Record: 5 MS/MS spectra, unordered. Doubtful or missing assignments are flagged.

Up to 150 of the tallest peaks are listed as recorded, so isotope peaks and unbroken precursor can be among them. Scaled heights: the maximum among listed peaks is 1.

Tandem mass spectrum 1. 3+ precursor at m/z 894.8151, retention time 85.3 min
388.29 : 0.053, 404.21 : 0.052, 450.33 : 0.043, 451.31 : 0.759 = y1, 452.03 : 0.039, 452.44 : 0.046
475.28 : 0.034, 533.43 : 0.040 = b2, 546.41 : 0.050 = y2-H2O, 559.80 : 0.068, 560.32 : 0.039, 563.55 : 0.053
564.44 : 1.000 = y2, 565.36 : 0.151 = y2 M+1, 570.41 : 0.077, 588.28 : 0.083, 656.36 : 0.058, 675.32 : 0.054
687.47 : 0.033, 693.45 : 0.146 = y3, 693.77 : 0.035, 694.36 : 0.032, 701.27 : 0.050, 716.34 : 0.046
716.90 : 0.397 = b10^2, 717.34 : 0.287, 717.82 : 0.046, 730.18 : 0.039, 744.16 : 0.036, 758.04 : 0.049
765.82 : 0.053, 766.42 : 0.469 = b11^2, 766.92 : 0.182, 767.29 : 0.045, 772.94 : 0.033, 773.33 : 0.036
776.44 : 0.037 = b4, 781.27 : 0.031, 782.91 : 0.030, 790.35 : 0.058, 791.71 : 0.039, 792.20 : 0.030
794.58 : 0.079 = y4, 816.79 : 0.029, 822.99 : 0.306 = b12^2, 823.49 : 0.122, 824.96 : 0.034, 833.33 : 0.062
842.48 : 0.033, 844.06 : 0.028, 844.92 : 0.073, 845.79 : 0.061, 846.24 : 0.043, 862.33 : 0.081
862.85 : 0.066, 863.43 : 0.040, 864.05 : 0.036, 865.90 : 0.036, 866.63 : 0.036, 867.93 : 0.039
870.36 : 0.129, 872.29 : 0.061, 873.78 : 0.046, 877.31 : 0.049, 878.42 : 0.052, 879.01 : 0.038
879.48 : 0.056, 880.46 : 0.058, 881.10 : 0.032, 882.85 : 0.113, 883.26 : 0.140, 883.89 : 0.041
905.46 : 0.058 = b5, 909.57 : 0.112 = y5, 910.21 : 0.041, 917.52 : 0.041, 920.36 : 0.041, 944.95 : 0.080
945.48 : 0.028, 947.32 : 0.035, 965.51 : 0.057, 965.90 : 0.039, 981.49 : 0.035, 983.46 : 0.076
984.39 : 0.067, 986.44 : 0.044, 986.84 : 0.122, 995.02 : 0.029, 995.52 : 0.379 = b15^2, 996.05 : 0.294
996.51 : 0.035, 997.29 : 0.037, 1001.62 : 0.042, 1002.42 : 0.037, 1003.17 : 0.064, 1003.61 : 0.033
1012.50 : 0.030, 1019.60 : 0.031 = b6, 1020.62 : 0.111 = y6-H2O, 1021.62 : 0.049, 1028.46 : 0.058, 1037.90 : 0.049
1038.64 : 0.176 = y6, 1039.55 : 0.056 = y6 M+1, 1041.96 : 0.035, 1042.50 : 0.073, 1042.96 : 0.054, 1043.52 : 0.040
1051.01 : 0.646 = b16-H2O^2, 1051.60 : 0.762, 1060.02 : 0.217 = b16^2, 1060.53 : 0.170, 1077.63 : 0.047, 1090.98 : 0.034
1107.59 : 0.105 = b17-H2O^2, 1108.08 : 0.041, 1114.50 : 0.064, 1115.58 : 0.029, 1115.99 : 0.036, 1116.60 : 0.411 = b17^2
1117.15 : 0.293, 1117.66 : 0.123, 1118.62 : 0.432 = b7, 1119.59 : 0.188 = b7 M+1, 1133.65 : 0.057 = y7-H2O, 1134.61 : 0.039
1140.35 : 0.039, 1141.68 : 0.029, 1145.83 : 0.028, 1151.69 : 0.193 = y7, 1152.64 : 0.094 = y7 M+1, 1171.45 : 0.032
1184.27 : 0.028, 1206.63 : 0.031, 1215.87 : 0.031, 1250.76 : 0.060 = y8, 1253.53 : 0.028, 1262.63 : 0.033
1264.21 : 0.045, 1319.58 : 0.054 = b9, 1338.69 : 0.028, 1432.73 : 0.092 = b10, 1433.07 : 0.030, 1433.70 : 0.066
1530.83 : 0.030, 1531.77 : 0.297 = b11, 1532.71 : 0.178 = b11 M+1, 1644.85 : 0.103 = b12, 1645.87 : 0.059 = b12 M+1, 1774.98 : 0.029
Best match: (+304.21)-VEN(+0.98)QENVSNLVIEDTELK(+304.21) [0.45] or (+304.21)-VENQEN(+0.98)VSNLVIEDTELK(+304.21) [0.30] or (+304.21)-VENQENVSN(+0.98)LVIEDTELK(+304.21) [0.10] or (+304.21)-VENQ(+0.98)ENVSNLVIEDTELK(+304.21) [0.10]
The doubt is over which residue is modified.

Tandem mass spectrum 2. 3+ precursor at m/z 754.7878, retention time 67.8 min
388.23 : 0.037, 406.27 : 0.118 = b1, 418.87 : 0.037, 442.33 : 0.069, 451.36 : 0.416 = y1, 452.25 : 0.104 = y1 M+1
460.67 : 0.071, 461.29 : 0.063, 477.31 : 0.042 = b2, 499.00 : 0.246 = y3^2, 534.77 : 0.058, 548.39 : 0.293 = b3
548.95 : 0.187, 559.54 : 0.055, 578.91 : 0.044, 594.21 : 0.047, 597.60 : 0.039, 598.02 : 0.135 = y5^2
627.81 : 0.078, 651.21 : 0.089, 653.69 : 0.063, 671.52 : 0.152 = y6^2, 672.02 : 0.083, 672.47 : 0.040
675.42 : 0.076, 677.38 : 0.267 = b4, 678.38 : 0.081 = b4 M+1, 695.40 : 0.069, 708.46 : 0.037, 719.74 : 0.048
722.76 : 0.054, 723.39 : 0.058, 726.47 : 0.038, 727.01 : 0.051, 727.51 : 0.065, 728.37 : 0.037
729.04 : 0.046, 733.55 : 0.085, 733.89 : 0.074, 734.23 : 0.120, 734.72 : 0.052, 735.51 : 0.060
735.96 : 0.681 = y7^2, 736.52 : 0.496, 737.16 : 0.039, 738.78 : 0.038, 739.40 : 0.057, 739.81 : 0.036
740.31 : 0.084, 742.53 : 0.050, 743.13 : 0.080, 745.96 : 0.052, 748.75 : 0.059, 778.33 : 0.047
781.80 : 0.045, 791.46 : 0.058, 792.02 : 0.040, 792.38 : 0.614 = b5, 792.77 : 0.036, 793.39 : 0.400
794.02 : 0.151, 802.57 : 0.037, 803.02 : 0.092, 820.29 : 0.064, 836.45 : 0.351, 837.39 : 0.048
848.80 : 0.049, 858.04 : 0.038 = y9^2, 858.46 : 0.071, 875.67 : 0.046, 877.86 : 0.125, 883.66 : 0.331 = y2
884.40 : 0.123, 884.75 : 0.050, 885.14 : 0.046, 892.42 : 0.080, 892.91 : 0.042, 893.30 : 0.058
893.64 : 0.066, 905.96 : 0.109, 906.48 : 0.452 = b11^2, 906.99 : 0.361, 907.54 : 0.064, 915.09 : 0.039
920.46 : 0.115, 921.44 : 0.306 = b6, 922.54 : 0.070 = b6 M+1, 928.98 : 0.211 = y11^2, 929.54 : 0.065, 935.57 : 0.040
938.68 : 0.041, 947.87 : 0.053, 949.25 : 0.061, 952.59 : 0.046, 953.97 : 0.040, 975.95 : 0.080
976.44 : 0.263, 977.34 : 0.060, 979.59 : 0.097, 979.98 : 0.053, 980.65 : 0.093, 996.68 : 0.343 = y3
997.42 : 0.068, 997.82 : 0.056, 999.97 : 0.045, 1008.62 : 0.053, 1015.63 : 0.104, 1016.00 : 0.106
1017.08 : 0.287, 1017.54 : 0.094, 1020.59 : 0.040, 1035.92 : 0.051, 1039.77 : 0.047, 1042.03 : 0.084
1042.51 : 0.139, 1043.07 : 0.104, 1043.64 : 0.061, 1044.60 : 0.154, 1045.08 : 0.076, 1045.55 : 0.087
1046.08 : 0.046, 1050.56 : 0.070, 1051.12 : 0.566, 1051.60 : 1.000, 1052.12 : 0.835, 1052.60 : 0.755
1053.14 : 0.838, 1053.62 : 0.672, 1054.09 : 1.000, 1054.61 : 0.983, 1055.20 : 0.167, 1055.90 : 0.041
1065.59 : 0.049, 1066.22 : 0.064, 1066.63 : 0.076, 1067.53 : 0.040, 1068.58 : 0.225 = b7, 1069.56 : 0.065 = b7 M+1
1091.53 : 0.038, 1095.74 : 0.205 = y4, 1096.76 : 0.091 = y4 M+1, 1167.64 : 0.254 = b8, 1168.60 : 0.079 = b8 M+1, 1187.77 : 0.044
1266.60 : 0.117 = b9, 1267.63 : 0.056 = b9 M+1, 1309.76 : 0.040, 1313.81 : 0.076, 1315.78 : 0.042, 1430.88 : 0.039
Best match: (+304.21)-TAAEN(+0.98)EFVVLK(+304.21)K(+304.21) [0.98]
PTMs: a TMTpro tag on the N-terminus, deamidation on N5, a TMTpro tag on K11 and a TMTpro tag on K12
Mass error: -1.6 ppm
Backbone bonds with an ion: 11 of 11

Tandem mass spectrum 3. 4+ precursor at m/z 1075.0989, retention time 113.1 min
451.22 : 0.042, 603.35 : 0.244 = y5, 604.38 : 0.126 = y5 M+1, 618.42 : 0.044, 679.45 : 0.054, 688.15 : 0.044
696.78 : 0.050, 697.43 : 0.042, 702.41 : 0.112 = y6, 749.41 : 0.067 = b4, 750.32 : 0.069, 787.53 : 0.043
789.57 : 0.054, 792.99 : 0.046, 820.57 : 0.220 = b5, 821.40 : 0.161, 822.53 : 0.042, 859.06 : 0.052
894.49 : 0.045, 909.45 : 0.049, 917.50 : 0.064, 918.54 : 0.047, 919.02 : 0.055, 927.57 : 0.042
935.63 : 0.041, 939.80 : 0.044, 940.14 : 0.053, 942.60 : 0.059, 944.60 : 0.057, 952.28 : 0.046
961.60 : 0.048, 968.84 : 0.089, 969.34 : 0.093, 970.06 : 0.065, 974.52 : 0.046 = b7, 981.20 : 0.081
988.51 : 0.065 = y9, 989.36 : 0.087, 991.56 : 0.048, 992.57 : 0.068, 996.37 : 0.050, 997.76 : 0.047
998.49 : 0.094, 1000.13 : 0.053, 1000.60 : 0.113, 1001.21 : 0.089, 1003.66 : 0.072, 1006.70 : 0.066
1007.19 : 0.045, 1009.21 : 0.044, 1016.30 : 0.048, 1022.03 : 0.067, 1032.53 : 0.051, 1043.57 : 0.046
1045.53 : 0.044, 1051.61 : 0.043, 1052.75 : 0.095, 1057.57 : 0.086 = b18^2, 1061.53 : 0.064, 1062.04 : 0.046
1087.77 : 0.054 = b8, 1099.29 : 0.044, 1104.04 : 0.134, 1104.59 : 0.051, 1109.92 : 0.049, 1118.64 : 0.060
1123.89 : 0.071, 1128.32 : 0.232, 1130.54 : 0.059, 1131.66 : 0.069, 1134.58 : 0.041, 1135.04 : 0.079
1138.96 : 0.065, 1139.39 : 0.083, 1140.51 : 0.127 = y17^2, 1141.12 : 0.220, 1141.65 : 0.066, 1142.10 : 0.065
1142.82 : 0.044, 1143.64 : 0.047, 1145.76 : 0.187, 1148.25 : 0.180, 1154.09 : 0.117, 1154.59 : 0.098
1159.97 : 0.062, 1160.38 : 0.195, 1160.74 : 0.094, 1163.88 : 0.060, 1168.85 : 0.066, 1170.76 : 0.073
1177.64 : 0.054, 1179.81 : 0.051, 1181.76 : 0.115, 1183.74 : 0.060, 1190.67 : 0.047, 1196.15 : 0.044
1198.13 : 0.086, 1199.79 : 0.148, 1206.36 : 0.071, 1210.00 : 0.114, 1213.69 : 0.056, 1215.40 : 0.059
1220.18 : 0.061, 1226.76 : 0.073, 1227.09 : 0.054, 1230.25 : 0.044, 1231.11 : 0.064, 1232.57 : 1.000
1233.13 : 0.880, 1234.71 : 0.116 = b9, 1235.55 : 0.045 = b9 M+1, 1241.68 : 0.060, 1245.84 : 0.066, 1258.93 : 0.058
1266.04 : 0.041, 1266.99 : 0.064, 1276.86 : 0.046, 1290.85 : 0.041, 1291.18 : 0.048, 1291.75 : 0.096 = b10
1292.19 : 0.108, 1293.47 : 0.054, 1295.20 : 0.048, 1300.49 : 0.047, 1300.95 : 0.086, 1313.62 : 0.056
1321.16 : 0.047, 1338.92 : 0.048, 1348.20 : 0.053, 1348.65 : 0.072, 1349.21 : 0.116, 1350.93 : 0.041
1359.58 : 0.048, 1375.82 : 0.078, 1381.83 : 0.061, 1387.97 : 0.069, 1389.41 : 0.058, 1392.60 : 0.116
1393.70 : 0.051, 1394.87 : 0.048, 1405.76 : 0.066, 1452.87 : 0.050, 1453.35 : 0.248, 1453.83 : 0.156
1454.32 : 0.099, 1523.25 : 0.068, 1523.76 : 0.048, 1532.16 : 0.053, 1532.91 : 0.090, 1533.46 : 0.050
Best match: (+304.21)-VMTIAPGLFGTPLLTSLPEK(+304.21)VC(+57.02)NFLASQVPFPSR as its M+1 isotope [0.65] or (+304.21)-VMTIAPGLFGTPLLTSLPEK(+304.21)VC(+57.02)N(+0.98)FLASQVPFPSR [0.10]
The extra dalton could be deamidation or an isotope peak.

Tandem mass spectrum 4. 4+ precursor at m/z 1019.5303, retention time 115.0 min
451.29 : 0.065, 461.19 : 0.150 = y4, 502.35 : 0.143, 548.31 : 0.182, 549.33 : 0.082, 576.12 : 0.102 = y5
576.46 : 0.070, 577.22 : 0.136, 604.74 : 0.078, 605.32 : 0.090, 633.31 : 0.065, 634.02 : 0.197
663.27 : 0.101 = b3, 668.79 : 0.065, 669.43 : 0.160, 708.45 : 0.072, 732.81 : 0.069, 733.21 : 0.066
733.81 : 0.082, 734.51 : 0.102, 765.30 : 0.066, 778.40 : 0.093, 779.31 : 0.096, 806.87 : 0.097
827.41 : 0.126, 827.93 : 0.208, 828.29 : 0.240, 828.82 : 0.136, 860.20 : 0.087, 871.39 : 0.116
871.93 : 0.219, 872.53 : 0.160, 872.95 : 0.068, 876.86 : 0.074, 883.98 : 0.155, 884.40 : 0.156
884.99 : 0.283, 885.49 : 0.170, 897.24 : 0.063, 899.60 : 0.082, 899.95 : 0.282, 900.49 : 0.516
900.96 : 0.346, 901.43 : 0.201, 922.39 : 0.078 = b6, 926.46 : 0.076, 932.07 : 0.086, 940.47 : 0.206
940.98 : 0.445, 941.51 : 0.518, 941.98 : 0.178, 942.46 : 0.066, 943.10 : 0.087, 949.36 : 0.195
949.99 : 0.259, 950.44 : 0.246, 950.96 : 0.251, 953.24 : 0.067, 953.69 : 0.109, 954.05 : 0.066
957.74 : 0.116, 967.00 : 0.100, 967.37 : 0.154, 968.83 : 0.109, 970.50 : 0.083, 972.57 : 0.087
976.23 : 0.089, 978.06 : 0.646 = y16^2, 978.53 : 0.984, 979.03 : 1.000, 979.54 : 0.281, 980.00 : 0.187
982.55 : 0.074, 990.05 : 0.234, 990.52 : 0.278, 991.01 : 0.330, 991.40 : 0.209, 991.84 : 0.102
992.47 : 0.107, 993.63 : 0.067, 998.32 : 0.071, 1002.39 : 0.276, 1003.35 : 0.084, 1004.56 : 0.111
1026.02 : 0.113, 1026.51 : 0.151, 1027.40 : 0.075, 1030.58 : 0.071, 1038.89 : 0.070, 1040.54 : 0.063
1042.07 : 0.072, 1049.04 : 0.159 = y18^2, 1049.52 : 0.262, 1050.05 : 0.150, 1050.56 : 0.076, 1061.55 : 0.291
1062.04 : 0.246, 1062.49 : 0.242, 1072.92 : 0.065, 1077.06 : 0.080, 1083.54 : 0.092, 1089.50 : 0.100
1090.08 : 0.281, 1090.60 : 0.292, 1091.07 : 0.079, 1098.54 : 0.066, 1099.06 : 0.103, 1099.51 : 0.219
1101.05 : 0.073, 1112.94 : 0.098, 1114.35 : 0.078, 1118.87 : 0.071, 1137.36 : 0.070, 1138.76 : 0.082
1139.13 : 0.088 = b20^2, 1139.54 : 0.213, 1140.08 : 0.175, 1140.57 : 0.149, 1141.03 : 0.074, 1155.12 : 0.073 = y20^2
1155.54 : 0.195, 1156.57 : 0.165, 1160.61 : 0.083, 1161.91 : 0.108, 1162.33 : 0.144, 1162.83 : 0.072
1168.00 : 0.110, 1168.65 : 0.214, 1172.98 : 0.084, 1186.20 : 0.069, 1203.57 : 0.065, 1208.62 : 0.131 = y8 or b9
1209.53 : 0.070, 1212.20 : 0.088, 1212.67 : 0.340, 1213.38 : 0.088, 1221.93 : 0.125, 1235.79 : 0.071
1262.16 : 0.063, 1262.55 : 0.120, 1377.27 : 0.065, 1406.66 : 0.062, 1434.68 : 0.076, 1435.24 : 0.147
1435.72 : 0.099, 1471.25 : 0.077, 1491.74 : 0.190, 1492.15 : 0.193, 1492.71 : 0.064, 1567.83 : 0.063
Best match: (+304.21)-NMITGTSQADC(+57.02)AVLIVAAGVGEFEAGISK(+304.21)N(+0.98)GQTR [0.40]

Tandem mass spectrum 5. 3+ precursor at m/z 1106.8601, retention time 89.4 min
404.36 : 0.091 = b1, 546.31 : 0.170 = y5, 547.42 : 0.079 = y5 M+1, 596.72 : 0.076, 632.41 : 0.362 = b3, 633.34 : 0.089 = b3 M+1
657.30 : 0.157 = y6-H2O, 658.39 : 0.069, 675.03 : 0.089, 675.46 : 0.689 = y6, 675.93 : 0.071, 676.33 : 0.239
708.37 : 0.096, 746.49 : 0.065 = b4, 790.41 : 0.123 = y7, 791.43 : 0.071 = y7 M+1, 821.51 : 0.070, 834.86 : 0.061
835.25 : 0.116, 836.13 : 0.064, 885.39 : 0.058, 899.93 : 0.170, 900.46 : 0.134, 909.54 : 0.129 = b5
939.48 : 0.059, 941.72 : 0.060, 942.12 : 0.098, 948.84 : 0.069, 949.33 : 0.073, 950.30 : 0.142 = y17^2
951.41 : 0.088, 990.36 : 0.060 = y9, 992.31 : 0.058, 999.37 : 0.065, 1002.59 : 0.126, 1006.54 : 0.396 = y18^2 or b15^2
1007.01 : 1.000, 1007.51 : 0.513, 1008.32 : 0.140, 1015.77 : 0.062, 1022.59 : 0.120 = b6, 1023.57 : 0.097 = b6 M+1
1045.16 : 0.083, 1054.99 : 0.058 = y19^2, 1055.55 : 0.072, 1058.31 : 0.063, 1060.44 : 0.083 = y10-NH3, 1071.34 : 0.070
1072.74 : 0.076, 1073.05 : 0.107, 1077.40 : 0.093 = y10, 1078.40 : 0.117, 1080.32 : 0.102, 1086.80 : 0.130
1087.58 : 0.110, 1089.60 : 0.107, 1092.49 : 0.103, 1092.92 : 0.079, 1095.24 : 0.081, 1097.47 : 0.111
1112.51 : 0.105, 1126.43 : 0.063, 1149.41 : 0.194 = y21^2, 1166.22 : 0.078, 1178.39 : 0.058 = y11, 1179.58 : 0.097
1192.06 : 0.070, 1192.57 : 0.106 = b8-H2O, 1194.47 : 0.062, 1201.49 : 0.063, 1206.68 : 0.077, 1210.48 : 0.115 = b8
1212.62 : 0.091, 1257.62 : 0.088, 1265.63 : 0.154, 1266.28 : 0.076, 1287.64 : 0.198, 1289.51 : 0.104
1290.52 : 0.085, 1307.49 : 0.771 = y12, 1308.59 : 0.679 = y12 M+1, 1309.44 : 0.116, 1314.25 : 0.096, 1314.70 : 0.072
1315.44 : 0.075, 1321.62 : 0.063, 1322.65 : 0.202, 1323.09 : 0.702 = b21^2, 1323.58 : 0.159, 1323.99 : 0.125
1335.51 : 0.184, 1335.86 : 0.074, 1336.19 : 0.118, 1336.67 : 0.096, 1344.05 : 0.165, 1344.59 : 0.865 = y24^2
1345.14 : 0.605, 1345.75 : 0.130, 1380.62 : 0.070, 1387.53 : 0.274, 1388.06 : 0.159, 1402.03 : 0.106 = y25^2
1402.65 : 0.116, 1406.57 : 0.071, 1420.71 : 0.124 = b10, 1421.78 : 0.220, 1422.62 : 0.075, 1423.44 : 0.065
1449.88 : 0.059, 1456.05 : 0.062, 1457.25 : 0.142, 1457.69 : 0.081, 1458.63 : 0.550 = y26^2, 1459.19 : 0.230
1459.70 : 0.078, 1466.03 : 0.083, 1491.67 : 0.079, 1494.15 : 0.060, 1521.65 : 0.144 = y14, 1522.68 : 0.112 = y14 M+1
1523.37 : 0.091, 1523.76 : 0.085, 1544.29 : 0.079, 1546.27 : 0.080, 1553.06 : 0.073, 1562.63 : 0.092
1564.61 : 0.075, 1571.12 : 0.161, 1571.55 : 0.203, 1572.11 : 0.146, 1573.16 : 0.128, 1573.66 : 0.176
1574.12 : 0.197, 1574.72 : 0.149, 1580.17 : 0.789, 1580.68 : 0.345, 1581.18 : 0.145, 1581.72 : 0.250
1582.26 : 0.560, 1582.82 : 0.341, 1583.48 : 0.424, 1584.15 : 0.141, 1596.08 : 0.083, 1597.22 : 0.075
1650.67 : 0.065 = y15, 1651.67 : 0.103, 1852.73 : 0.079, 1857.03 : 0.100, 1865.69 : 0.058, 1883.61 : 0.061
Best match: (+304.21)-VLDNYLTSPLPEEVDETSAEDEGVSQR with a sodium ion in place of a proton (+21.982 Da) (unlocalised) [0.90]

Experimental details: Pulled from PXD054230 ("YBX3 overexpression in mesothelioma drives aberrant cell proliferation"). Organism(s): Homo sapiens. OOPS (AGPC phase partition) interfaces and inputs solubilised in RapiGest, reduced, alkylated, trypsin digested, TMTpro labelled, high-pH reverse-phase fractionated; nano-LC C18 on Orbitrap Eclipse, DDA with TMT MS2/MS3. Conditions of this sample: material: cultured cells; mixed conditions: mesothelioma patient-derived cell lines 7T, 8T, 13T and healthy primary control cells. The digestion used trypsin. Fragmentation used: CID. Fragment m/z values are accurate only to about 0.5.